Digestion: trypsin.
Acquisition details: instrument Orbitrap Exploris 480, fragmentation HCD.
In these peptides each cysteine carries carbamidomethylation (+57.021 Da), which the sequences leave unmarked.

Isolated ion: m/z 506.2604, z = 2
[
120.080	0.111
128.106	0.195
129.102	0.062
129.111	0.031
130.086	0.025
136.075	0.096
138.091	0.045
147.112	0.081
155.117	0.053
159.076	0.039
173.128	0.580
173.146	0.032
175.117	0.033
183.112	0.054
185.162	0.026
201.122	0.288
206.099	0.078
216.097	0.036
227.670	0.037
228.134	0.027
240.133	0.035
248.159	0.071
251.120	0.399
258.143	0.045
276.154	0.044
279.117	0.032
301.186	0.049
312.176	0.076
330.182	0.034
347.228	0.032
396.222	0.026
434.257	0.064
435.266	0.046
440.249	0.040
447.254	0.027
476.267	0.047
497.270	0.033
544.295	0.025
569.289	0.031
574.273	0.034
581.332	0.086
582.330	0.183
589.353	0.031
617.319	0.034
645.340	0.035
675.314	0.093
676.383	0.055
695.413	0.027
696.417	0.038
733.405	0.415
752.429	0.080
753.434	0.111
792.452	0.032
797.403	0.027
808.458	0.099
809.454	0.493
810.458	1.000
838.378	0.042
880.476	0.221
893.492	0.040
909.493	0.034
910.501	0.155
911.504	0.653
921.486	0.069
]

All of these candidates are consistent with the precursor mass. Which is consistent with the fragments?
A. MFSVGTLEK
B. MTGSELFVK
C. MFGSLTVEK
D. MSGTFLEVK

The peptide is MFGSLTVEK (C).

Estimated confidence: firm
Peak identities: 147.112: y_1, 276.154: y_2, 476.267: y_4, 589.353: y_5, 676.383: y_6, 733.405: y_7, 880.476: y_8, 279.117: b_2, 129.102: y_1-H2O, 130.086: y_1-NH3, 258.143: y_2-H2O, 330.182: y_6-NH3 2+, 251.120: a_2, 120.080: F immonium